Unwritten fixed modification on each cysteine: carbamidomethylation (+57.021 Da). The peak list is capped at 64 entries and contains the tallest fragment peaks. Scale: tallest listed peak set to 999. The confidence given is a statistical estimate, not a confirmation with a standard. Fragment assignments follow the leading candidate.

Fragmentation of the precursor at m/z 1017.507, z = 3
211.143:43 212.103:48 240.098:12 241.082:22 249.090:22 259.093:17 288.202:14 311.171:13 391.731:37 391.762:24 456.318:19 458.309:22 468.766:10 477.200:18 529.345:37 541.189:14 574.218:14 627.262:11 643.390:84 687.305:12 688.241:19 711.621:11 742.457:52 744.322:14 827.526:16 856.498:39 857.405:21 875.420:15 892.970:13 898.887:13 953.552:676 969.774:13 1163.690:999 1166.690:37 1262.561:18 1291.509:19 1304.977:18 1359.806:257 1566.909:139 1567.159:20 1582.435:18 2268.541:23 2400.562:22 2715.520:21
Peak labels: 288.202 is y2 +LR, 458.309 is y4 +GI, 529.345 is y5 +A, 643.390 is y6 +N, 742.457 is y7 +V, 856.498 is y8 +N, 953.552 is y9 +P, 1163.690 is y11 +PL, 1359.806 is y13 +PV, 249.090 is b2 +TM[Oxidation], 477.200 is b4 +LD, 875.420 is b8, 468.766 is y9-NH3 2+, 574.218 is b5-H2O, 687.305 is b6-H2O, 744.322 is b7-H2O, 857.405 is b8-H2O, 211.143 is internal PL, 212.103 is internal PN, 241.082 is internal EE-H2O, 259.093 is internal EE, 311.171 is internal PNV
Top hit: TM[Oxidation]LDDLGLEEQGDEEPVPLPNVNAGILR
Confidence: high
Modified residues: oxidation on M2
Elemental formula: C130H212N34O48S
Calculated mass: 3049.4914 Da
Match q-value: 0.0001
Protein match: S-phase kinase-associated protein 1 (G4VGF4)
Location: 29-56
Neutral mass: 3049.499 Da

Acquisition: Organism(s): Schistosoma mansoni. Enzymatic digestion was performed using trypsin.